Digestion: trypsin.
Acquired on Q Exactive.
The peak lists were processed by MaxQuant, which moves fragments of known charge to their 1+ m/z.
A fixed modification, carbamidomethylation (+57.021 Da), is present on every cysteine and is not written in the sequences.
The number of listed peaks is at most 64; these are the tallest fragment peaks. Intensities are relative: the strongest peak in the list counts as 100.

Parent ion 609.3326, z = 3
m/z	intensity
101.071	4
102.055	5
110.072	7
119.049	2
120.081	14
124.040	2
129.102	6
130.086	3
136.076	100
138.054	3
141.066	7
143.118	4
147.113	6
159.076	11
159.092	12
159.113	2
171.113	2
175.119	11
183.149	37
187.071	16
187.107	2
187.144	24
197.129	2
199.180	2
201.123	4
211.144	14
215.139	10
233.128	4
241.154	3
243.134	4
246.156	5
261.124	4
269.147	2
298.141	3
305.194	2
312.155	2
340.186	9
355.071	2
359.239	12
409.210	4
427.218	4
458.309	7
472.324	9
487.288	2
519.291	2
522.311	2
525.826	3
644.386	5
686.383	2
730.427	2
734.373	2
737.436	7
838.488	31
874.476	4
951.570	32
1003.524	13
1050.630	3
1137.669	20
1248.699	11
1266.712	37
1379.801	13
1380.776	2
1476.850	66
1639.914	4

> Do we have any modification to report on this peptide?
The answer is no.

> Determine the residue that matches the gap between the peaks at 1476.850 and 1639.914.
A difference of 163.064 is observed; it matches tyrosine (Y), residue mass 163.063.

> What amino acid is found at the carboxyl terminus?
The residue is arginine (R).

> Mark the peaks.
y1 175.119, y2 246.156, y3 359.239, y4 472.324, y5 2+ 305.194, y6 737.436, y7 838.488, y8 951.570, y9 1050.630, y9 2+ 525.826, y10 1137.669, y11 1266.712, y12 1379.801, y13 1476.850, y14 1639.914, b2 187.071, b13 2+ 734.373, y11-H2O 1248.699, a2 159.076, internal SV-CO 159.113, internal PI-CO 183.149, internal SV 187.107, internal LT-CO 187.144, internal LT-H2O 197.129, internal PI 211.144, internal LT 215.139, internal YP-CO 233.128, internal IE 243.134, internal YP 261.124, internal PIE 340.186, internal PIES 427.218, Imm-Q 101.071, Imm-E 102.055, Imm-H 110.072, Imm-Y 136.076

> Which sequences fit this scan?
1. GEYPIESVLTQHLIAR [secure, 99%]

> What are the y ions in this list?
y1, y2, y3, y4, y5, y6, y7, y8, y9, y10, y11, y12, y13 and y14.

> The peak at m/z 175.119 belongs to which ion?
mz=175.119; ion=y1; description=the last residue (R), charge 1+

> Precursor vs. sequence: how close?
Theoretical m/z = 609.3317, thus error = +1.4 ppm.

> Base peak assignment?
The identity of the m/z 136.076 peak is Imm-Y: the immonium ion of tyrosine.